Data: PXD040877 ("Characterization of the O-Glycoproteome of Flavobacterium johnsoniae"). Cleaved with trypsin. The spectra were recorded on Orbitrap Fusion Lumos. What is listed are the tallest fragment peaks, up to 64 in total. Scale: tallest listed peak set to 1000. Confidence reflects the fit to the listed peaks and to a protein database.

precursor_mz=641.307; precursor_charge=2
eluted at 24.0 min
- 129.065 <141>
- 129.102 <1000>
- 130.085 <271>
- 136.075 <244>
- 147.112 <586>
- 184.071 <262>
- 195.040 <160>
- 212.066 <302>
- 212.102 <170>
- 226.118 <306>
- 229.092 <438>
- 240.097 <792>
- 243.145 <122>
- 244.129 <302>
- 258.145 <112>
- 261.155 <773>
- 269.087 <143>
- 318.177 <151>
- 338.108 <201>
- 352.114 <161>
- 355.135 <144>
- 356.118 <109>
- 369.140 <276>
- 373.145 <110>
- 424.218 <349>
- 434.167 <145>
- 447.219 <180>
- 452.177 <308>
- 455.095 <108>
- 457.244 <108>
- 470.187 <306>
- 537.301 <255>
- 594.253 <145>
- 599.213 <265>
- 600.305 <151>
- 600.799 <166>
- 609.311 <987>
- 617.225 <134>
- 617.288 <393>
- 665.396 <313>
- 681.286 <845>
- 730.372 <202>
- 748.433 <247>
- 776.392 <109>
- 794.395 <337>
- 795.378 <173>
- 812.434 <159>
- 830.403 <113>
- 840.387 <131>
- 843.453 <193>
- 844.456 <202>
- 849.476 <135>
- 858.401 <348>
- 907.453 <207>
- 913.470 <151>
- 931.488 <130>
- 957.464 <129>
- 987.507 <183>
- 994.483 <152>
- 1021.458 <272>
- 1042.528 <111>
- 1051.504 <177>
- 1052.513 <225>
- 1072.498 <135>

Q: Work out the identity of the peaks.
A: y1-H2O at 129.102, y1-NH3 at 130.085, imm. Y at 136.075, y1 at 147.112, a2 at 212.102, b2 at 240.097, y2-H2O at 243.145, y2-NH3 at 244.129, y2 at 261.155, b3-NH3 at 352.114, b3 at 369.140, y3 at 424.218, b4-H2O at 452.177, y7++ at 457.244, b4 at 470.187, y4 at 537.301, b5-H2O at 599.213, precursor-CH4SO++ at 609.311, b5 at 617.225, y5 at 665.396, y6-CH4SO at 748.433, y6 at 812.434, a7 at 830.403, b7-H2O at 840.387, y7-CH4SO at 849.476, b7 at 858.401, y7 at 913.470, b8-CH4SO at 957.464, b8 at 1021.458, y8 at 1042.528

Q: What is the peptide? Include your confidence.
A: (pyro)-QQETM(ox)KLYNK
Estimated confidence: 0.99
Not ruled out: none
Further peaks fit a co-eluting peptide: NNGSLISM(ox)ENGK (2+, m/z 640.30): b2 at 229.092, y3 at 318.177, b4 at 373.145, y4 at 447.219, y5 at 594.253, y6 at 681.286, y8 at 907.453, y9 at 994.483, y10 at 1051.504